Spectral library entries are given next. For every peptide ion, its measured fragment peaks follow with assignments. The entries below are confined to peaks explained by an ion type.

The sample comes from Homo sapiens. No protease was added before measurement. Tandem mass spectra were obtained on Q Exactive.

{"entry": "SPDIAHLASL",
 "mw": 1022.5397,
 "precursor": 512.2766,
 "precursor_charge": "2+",
 "peakList": {"132.102": [724, "y1"],"157.097": [544, "a2"],"185.092": [505, "b2"],"201.123": [230, "y2-H2O"],"213.087": [210, "internal PD"],"219.133": [999, "y2"],"300.118": [370, "b3"],"322.187": [300, "internal IAH"],"367.695": [191, "b7++"],"403.214": [297, "b8++"],"437.215": [233, "internal DIAH"],"459.758": [181, "y9-H2O++"],"534.267": [253, "internal PDIAH"],"611.352": [202, "y6"],"621.305": [525, "b6"],"734.382": [237, "b7"],"805.417": [377, "b8"],"839.455": [412, "y8"],"892.441": [245, "b9"],"936.516": [481, "y9"]}}
Confidence in the match: 99%

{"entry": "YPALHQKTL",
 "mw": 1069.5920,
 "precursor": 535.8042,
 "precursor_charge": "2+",
 "peakList": {"136.076": [289, "imm Y"],"233.128": [108, "a2"],"233.150": [118, "y2"],"261.123": [105, "b2"],"332.160": [91, "b3"],"547.297": [70, "internal PALHQ"],"626.362": [166, "y5"],"675.392": [248, "internal PALHQK"],"810.481": [174, "y7"],"838.455": [194, "b7"],"889.525": [229, "y8-H2O"],"907.531": [999, "y8"],"922.481": [110, "b8-NH3"],"939.508": [190, "b8"]}}
Confidence in the match: 99%